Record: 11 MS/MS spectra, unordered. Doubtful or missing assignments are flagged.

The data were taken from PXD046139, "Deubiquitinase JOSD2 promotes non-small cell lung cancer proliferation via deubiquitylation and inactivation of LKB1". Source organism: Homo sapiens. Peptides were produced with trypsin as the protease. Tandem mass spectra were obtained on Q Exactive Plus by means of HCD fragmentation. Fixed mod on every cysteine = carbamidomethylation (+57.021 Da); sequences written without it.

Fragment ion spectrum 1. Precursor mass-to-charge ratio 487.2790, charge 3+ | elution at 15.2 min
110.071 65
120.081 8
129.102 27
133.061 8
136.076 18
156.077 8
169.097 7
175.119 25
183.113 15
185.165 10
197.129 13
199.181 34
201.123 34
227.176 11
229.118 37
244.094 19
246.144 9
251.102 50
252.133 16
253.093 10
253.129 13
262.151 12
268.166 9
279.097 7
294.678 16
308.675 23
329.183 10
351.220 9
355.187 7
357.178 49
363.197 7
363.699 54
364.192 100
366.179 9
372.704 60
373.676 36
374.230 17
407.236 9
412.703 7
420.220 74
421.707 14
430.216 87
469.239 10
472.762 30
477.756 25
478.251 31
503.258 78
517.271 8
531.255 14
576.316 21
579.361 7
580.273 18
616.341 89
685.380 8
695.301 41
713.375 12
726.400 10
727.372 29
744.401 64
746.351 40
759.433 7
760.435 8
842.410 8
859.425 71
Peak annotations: 156.077 = y1 +H, 253.129 = y2 +P, 579.361 = y5 +VVK, 374.230 = y7++ +PA, 253.093 = b2 +HD, 366.179 = b3 +L, 576.316 = b5 +PL, 713.375 = b6 +H, 685.380 = a6, 110.071 = imm. H
Match: HDLPLHPAVVKPH - about even, 55%

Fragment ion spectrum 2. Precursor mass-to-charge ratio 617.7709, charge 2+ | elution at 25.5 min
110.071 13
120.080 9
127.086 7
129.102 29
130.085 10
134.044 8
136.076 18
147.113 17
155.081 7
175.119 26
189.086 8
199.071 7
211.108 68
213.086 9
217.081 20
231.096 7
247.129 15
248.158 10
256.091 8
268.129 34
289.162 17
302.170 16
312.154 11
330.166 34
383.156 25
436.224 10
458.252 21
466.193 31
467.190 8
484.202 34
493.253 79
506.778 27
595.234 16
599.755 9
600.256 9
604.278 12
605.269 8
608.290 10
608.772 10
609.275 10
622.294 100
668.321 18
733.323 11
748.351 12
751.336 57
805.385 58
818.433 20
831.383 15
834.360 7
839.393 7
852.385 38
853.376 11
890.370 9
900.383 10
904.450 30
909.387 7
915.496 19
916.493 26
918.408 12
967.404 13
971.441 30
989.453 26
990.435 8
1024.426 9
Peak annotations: 175.119 = y1 +R, 289.162 = y2 +N, 493.253 = y4 +GF, 622.294 = y5 +E, 751.336 = y6 +E, 852.385 = y7 +T, 967.404 = y8 +D, 1024.426 = y9 +G, 211.108 = b2 +LN(-nh3), 268.129 = b3 +G, 383.156 = b4 +D, 484.202 = b5 +T, 604.278 = y5-H2O, 605.269 = y5-NH3, 733.323 = y6-H2O, 466.193 = b5-H2O, 595.234 = b6-H2O, 189.086 = DT-CO internal, 199.071 = DT-H2O internal, 213.086 = TE-H2O internal, 217.081 = DT internal, 231.096 = TE internal, 120.080 = imm. F
Match: LN(-nh3)GDTEEGFNR - more likely than not, 75%

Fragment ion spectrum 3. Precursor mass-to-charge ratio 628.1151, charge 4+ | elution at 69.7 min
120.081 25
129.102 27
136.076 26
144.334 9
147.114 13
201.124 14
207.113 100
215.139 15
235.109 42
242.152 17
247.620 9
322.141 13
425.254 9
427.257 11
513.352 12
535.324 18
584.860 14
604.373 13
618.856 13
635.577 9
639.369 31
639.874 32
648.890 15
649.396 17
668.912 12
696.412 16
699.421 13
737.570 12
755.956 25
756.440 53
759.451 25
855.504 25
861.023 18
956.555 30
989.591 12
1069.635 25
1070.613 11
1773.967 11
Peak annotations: 147.114 = y1 +K, 513.352 = y4 +LRP, 699.421 = y6 +N(deam)A, 756.440 = y7 +G, 855.504 = y8 +V, 956.555 = y9 +T, 1069.635 = y10 +L, 535.324 = y10++, 584.860 = y11++ +V, 648.890 = y12++ +Q, 755.956 = y14++ +TI, 861.023 = y16++ +PL, 989.591 = y18++ +KE, 235.109 = b2 +SF, 322.141 = b3 +S, 129.102 = y1-H2O, 639.874 = y12-H2O++, 207.113 = a2, 201.124 = TV internal, 215.139 = LT internal, 242.152 = IQ internal, 120.081 = imm. F, 649.396 = y12++ 13C
Match: SFSPLKEPLTIQVLTVGN(deam)ALRPK - highly likely, 95%

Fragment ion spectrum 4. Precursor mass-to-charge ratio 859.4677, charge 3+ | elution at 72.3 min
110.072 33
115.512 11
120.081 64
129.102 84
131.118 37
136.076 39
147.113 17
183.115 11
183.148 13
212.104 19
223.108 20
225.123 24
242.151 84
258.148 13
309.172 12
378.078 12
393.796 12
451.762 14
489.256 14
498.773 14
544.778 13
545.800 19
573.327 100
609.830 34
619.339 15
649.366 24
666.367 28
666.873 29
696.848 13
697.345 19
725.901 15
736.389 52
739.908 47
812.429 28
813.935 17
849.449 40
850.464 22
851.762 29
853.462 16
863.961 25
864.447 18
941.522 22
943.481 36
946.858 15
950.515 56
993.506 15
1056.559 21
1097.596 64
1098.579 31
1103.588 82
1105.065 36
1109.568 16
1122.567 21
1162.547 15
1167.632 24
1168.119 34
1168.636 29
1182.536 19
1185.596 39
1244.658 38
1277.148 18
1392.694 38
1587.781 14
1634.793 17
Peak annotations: 147.113 = y1 +K, 573.327 = y5, 736.389 = y6 +Y, 950.515 = y8 +TL, 1097.596 = y9 +F, 1244.658 = y10 +F, 1587.781 = y13 +DDL, 1103.588 = y19++, 1167.632 = y20++ +K, 242.151 = b2 +LQ, 609.830 = b11++, 666.367 = b12++ +L, 739.908 = b13++ +F, 863.961 = b15++ +FT, 129.102 = y1-H2O, 258.148 = y2-H2O, 225.123 = b2-NH3, 993.506 = b17-NH3++, 853.462 = precursor-NH3+++, 110.072 = imm. H, 120.081 = imm. F, 136.076 = imm. Y, 666.873 = b12++ 13C
Match: LQKPITGHLDDLFFTLYPSLEK isolated at M+1 - almost certain, 99%

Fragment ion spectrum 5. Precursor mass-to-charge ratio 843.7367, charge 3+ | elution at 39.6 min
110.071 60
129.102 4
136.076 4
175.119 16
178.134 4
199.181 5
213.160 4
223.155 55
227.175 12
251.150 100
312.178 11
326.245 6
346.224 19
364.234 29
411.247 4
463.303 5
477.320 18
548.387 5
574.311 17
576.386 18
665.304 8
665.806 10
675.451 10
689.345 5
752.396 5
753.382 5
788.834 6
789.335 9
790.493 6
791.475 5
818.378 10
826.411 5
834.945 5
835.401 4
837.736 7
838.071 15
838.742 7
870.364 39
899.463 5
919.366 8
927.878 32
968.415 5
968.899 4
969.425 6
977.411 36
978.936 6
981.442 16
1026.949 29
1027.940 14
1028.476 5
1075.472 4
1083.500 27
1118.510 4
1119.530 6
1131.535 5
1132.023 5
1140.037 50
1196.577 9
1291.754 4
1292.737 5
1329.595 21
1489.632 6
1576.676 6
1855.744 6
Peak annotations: 175.119 = y1 +R, 312.178 = y2 +H, 411.247 = y3 +V, 574.311 = y4 +Y, 689.345 = y5 +D, 818.378 = y6 +E, 981.442 = y7 +Y, 1118.510 = y8 +H, 1329.595 = y10 +PN, 665.304 = y10++, 1489.632 = y11 +C, 1576.676 = y12 +S, 788.834 = y12++, 870.364 = y13++ +Y, 927.878 = y14++ +N(deam), 977.411 = y15++ +V, 1026.949 = y16++ +V, 1083.500 = y17++ +L, 1140.037 = y18++ +I, 1196.577 = y19++ +L, 251.150 = b2 +HL, 364.234 = b3 +I, 477.320 = b4 +L, 576.386 = b5 +V, 675.451 = b6 +V, 790.493 = b7 +N(deam), 919.366 = y14-NH3++, 968.415 = y15-H2O++, 968.899 = y15-NH3++, 346.224 = b3-H2O, 223.155 = a2, 837.736 = precursor-H2O+++, 838.071 = precursor-NH3+++, 199.181 = LI-CO internal, 213.160 = LV internal, 227.175 = LI internal, 326.245 = ILV internal, 110.071 = imm. H, 136.076 = imm. Y, 665.806 = y10++ 13C, 789.335 = y12++ 13C
Match: HLILVVN(deam)YSCPNHYEDYVHR - almost certain, 99%

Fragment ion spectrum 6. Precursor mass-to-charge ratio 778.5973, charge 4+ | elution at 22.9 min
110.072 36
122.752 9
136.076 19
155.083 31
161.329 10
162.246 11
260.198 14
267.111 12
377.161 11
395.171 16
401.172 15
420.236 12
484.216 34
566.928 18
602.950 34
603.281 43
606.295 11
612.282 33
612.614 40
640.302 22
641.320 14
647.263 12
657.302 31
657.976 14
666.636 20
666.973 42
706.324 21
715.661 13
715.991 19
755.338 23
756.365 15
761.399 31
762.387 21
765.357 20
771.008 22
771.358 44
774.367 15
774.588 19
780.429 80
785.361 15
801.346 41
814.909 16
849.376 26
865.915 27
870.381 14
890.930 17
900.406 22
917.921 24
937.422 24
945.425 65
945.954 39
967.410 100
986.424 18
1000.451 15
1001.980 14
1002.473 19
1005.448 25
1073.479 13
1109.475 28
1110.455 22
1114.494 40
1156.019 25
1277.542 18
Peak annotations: 260.198 = y2 +LK, 420.236 = y3 +C, 606.295 = y5 +AN(deam), 765.357 = y13++, 814.909 = y14++ +V, 945.425 = y16++ +CT, 1001.980 = y17++ +I, 267.111 = b2 +EH, 395.171 = b3 +Q, 706.324 = b6 +PDV, 1109.475 = b10, 756.365 = y13-H2O++, 377.161 = b3-H2O, 110.072 = imm. H
Match: EHQPDVDSSNICTVQTHVENQSAN(deam)CLK - more likely than not, 80% or EHQPDVDSSNICTVQTHVEN(deam)QSANCLK - less likely, 5%

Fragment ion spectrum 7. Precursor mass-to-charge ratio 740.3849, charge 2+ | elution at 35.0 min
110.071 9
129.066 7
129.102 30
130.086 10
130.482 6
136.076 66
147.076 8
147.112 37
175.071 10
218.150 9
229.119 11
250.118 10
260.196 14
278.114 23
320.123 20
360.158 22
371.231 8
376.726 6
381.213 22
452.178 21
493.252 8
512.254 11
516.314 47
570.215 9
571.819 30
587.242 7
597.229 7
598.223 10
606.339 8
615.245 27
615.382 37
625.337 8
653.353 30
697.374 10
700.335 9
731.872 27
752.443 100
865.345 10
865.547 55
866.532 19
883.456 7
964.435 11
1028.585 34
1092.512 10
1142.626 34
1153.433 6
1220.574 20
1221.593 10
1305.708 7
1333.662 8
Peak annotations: 147.112 = y1 +K, 260.196 = y2 +L, 516.314 = y5 +GAQ, 615.382 = y6 +V, 752.443 = y7 +H, 376.726 = y7++, 1028.585 = y9 +YI, 1142.626 = y10 +N, 571.819 = y10++, 1305.708 = y11 +Y, 653.353 = y11++, 175.071 = b2 +SS, 452.178 = b4 +YN, 615.245 = b5 +Y, 964.435 = b8 +IHV, 1092.512 = b10 +GA, 1220.574 = b11 +Q, 1333.662 = b12 +L, 129.102 = y1-H2O, 130.086 = y1-NH3, 371.231 = y3-NH3, 320.123 = b3-H2O, 597.229 = b5-H2O, 598.223 = b5-NH3, 147.076 = a2, 587.242 = a5, 731.872 = precursor-NH3++, 129.066 = GA internal, 250.118 = YN-CO internal, 278.114 = YN internal, 110.071 = imm. H, 136.076 = imm. Y
Match: SSYNYIHVGAQLK - almost certain, 99%

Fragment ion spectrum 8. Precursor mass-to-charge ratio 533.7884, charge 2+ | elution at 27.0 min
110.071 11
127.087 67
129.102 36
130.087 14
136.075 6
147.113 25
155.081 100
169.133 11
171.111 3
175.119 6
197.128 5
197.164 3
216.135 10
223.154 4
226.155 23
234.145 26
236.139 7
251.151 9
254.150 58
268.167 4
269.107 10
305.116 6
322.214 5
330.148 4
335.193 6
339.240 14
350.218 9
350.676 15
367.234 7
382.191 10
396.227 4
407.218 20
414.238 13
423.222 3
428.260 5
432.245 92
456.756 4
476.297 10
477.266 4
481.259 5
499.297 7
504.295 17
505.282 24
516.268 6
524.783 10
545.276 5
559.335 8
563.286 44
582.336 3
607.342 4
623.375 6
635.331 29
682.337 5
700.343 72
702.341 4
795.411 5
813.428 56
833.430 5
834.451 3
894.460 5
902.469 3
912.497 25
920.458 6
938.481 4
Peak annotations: 147.113 = y1 +K, 234.145 = y2 +S, 335.193 = y3 +T, 432.245 = y4 +P, 563.286 = y5 +M, 700.343 = y6 +H, 350.676 = y6++, 813.428 = y7 +L, 407.218 = y7++, 912.497 = y8 +V, 456.756 = y8++, 505.282 = y9++ +P, 155.081 = b2 +GP, 254.150 = b3 +V, 367.234 = b4 +L, 504.295 = b5 +H, 635.331 = b6 +M, 833.430 = b8 +PT, 920.458 = b9 +S, 129.102 = y1-H2O, 130.087 = y1-NH3, 216.135 = y2-H2O, 414.238 = y4-H2O, 545.276 = y5-H2O, 682.337 = y6-H2O, 795.411 = y7-H2O, 236.139 = b3-H2O, 127.087 = a2, 226.155 = a3, 339.240 = a4, 476.297 = a5, 607.342 = a6, 524.783 = precursor-H2O++, 169.133 = PV-CO internal, 197.128 = PV internal, 223.154 = LH-CO internal, 251.151 = LH internal, 269.107 = HM internal, 330.148 = MPT internal, 350.218 = VLH internal, 382.191 = LHM internal, 481.259 = VLHM internal, 110.071 = imm. H
Match: GPVLHMPTSK - almost certain, 99%

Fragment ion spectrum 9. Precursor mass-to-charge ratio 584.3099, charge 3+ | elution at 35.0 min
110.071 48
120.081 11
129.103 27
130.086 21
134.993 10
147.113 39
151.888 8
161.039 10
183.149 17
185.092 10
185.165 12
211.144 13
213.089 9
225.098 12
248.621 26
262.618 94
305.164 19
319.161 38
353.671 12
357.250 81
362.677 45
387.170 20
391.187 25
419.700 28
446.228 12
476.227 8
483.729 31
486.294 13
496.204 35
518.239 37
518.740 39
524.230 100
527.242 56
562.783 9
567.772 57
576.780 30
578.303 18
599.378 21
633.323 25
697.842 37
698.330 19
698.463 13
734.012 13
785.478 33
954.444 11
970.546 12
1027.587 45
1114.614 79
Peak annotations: 147.113 = y1 +K, 357.250 = y3 +PI, 486.294 = y4 +E, 599.378 = y5 +L, 785.478 = y7 +SV, 1027.587 = y10 +GGQ, 1114.614 = y11 +S, 387.170 = b4, 524.230 = b5 +H, 262.618 = b5++, 319.161 = b6++ +I, 362.677 = b7++ +S, 391.187 = b8++ +G, 419.700 = b9++ +G, 483.729 = b10++ +Q, 527.242 = b11++ +S, 576.780 = b12++ +V, 633.323 = b13++ +L, 697.842 = b14++ +E, 129.103 = y1-H2O, 130.086 = y1-NH3, 353.671 = b7-H2O++, 518.239 = b11-H2O++, 567.772 = b12-H2O++, 578.303 = precursor-H2O+++, 183.149 = PI-CO internal, 211.144 = PI internal, 110.071 = imm. H, 518.740 = b11-H2O++ 13C
Match: M(ox)S(-h2o)GLHISGGQSVLEPIK - highly likely, 85%

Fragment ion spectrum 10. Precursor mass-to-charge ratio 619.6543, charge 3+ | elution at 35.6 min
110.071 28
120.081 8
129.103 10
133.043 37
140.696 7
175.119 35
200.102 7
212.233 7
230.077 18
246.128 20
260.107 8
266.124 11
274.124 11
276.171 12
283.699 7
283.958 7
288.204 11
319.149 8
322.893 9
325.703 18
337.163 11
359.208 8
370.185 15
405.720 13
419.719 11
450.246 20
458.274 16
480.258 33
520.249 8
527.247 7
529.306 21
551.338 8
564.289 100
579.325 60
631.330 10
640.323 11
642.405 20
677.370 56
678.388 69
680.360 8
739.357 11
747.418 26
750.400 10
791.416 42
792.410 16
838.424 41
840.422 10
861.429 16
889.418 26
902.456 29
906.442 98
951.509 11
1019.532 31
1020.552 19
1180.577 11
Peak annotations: 175.119 = y1 +R, 450.246 = y3 +FQ, 564.289 = y4 +N, 677.370 = y5 +I, 791.416 = y6 +N, 906.442 = y7 +N(deam), 1019.532 = y8 +I, 480.258 = b4, 579.325 = b5 +V, 678.388 = b6 +V, 838.424 = b7 +C, 419.719 = b7++, 951.509 = b8 +I, 1180.577 = b10 +N(deam)N, 889.418 = y7-NH3, 230.077 = N(deam)N internal, 246.128 = CI-CO internal, 260.107 = VC internal, 266.124 = HQ internal, 274.124 = CI internal, 110.071 = imm. H, 120.081 = imm. F, 133.043 = imm. C(cam)
Match: LTHQVVCIN(deam)NINFQR - about even, 60% or LTHQVVCINN(deam)INFQR - less likely, 35%

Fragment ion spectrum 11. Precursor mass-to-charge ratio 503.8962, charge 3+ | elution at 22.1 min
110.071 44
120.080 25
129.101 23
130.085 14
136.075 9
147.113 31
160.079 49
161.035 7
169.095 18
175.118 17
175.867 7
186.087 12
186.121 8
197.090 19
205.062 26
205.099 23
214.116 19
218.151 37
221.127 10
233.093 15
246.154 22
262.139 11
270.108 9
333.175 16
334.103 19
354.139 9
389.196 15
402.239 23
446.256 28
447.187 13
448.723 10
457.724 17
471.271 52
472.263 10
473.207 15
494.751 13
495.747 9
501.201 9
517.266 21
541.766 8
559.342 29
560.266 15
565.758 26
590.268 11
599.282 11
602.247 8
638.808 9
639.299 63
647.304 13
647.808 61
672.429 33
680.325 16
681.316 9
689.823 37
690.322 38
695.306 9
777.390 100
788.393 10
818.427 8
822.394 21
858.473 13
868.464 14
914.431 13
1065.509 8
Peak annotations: 175.118 = y1 +R, 402.239 = y3 +NL, 517.266 = y4 +N(deam), 680.325 = y5 +Y, 777.390 = y6 +P, 389.196 = y6++, 914.431 = y7 +H, 457.724 = y7++, 565.758 = y9++ +SE, 639.299 = y10++ +F, 689.823 = y11++ +T, 233.093 = b2 +MT, 681.316 = y11-NH3++, 205.099 = a2, 354.139 = SEH internal, 501.201 = FSEH internal, 110.071 = imm. H, 120.080 = imm. F, 136.075 = imm. Y, 690.322 = y11++ 13C
Match: MTFSEHPYN(deam)NLR - highly likely, 95%